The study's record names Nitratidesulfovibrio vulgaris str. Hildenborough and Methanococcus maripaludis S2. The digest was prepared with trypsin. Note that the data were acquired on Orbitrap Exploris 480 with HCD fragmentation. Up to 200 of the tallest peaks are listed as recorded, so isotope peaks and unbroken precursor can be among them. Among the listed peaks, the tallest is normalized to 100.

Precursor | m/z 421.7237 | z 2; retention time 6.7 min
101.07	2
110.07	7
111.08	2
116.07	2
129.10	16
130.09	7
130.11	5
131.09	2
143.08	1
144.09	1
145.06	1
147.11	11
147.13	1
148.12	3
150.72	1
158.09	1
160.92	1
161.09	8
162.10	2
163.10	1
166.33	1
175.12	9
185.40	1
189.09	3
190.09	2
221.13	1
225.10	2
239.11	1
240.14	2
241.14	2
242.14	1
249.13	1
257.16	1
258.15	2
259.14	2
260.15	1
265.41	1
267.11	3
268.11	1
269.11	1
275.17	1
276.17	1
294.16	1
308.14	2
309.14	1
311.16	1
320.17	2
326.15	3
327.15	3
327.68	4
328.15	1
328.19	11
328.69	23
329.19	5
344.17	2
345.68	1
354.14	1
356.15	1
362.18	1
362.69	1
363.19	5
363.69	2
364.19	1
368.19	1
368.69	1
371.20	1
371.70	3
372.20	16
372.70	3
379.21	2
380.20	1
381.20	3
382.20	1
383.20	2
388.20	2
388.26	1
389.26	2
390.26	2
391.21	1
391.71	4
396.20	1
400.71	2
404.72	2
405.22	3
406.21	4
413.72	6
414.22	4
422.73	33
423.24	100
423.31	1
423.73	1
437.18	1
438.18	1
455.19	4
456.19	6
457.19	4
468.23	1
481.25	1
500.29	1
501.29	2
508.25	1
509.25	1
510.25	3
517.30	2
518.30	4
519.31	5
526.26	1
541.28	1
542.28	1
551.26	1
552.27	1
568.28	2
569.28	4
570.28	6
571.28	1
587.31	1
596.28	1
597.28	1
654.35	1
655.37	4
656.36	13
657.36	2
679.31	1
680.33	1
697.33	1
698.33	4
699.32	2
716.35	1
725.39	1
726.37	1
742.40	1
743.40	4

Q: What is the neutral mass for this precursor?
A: Multiplying (m/z − 1.00728) by 2 gives a neutral mass of 841.433 Da.

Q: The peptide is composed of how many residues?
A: 7 residues long.

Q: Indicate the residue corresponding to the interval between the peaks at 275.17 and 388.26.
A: The gap equals 113.09 and corresponds to leucine or isoleucine (L/I), which has a residue mass of 113.08.

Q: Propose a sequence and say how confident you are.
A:
* TSHELQK 0.99

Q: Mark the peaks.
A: y1-H2O+ at 129.10, y1+ at 147.11, a2+ at 161.09, y1-NH3+ at 130.09, immonium H at 110.07, y1-H2O+ isotope at 130.11, b4+ at 455.19, y5++ at 327.68, b2+ at 189.09, y1+ isotope at 148.12, b3+ at 326.15, y4+ at 517.30, immonium Q at 101.07, a2+ isotope at 162.10, y2-NH3+ at 258.15, b3-H2O+ at 308.14, immonium H isotope at 111.08, b5+ at 568.28, int HEL-H2O at 362.18, int HELQ at 508.25, y3+ at 388.26, b4-H2O+ at 437.18, y6++ at 371.20, y2+ at 275.17, int HEL at 380.20, y6-NH3++ at 362.69, y2-H2O+ at 257.16, b6-NH3+ at 679.31